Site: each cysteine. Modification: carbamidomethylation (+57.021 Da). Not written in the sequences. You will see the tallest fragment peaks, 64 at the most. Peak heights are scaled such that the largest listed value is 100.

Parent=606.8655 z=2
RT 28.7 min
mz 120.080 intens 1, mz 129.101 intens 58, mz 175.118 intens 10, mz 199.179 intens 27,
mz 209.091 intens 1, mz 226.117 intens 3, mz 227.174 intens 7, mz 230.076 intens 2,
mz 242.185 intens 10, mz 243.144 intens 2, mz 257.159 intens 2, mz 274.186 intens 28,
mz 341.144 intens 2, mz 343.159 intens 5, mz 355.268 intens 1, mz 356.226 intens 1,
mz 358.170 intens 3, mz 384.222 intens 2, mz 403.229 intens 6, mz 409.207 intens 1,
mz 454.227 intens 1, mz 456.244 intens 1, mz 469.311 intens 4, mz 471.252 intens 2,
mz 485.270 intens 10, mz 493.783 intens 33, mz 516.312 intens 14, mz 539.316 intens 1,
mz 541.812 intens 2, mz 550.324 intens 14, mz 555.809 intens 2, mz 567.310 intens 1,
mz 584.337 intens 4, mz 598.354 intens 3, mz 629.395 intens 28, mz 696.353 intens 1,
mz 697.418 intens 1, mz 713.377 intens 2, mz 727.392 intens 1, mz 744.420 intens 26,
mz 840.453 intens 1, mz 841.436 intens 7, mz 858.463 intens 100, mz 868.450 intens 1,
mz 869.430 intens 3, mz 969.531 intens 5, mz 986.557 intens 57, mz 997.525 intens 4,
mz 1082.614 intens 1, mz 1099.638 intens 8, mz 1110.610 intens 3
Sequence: ILKNDILEVR, firm
Modifications: none; Chemical formula: C54H97N15O16; Monoisotopic mass: 1211.7238 Da; Precursor error: -6.0 ppm; Matched intensity: 83%; Bond coverage: 9 of 9; Protein's organism: Flavobacterium johnsoniae; Neutral mass: 1211.716 Da
Peaks accounted for: y1 (175.12) | a2 (199.18) | b2 (227.17) | ND internal (230.08) | LK internal (242.19) | KN internal (243.14) | y2-NH3 (257.16) | y2 (274.19) | NDI internal (343.16) | b3 (355.27) | LKN internal (356.23) | KND internal (358.17) | y3 (403.23) | NDIL internal (456.24) | b4 (469.31) | LKND internal (471.25) | y8-NH3++ (485.27) | y8++ (493.78) | y4 (516.31) | y9-NH3++ (541.81) | y9++ (550.32) | b5-NH3 (567.31) | b5 (584.34) | precursor-NH3++ (598.35) | y5 (629.40) | b6 (697.42) | y6-NH3 (727.39) | y6 (744.42) | y7-H2O (840.45) | y7-NH3 (841.44) | y7 (858.46) | y8-NH3 (969.53) | y8 (986.56) | y9-NH3 (1082.61) | y9 (1099.64)

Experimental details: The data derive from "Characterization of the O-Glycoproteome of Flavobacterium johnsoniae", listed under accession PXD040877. In terms of species, the sample is from Flavobacterium johnsoniae UW101. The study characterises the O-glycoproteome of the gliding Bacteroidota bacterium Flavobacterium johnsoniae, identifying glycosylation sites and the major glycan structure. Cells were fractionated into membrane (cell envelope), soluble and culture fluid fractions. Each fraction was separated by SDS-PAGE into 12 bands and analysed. Recorded for this sample: strain: UW101; material: soluble fraction; extract: SDS-PAGE gel bands, trypsin digest. The enzyme used for digestion was trypsin. Instrument = Orbitrap Fusion Lumos.